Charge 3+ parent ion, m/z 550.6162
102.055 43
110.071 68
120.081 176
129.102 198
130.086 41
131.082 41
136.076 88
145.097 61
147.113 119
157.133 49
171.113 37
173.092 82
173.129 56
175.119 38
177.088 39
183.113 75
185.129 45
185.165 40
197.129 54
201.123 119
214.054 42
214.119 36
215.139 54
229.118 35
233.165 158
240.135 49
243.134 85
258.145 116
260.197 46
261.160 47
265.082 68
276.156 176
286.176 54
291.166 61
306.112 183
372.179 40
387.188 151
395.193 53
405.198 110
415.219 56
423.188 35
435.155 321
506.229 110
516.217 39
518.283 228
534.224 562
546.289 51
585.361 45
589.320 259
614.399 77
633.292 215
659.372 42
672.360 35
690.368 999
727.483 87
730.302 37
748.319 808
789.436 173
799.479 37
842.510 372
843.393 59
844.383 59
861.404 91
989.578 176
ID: unidentified

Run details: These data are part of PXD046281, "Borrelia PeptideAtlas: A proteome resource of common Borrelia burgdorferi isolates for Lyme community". Species of origin: Borreliella burgdorferi. Sample details: run type: fraction series; strain: B31-5A4; extract: total proteome, high pH reversed-phase fractionation; fraction: fraction 12.